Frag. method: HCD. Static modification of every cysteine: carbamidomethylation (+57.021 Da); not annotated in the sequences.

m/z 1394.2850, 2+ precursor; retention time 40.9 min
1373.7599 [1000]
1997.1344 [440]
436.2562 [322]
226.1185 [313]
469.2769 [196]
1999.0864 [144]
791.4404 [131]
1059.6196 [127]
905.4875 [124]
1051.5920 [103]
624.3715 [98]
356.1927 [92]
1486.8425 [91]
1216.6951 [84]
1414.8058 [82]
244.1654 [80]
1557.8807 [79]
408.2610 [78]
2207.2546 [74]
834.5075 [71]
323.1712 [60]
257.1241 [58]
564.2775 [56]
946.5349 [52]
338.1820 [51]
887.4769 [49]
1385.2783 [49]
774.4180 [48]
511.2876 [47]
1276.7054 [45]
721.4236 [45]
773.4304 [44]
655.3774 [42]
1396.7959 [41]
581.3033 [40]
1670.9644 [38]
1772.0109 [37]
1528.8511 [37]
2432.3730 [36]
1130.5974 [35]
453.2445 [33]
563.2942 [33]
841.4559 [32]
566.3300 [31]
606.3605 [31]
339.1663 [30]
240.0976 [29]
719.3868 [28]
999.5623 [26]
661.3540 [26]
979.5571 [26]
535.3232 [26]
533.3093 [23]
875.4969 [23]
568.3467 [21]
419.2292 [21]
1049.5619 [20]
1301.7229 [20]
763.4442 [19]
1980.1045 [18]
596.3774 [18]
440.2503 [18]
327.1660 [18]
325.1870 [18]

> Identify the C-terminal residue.
That is lysine (K).

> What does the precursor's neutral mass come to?
Subtract 1.00728 from the m/z and multiply the result by 2: 2786.555 Da.

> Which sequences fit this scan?
1. QQVPQPIPQTLALPPQPLWSVPQPK, very high

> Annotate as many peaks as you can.
244.17 = y2; 469.28 = y4; 568.35 = y5; 655.38 = y6; 841.46 = y7; 1051.59 = y9; 1276.71 = y11; 1373.76 = y12; 1486.84 = y13; 1557.88 = y14; 1670.96 = y15; 1772.01 = y16; 1997.13 = y18; 2207.25 = y20; 2432.37 = y22; 1216.70 = y22²⁺; 257.12 = b2; 356.19 = b3; 453.24 = b4; 581.30 = b5; 791.44 = b7; 1301.72 = b12; 1414.81 = b13; 1980.10 = y18-NH3; 240.10 = b2-NH3; 338.18 = b3-H2O; 339.17 = b3-NH3; 563.29 = b5-H2O; 564.28 = b5-NH3; 773.43 = b7-H2O; 774.42 = b7-NH3; 1396.80 = b13-H2O; 763.44 = a7; 1385.28 = precursor-H2O²⁺; 226.12 = PQ internal; 323.17 = PQP internal; 325.19 = QVP internal; 327.17 = PQT internal; 436.26 = PQPI internal; 440.25 = IPQT internal; 511.29 = PQTLA internal; 533.31 = PQPIP internal; 624.37 = PQTLAL internal; 719.39 = PPQPLW internal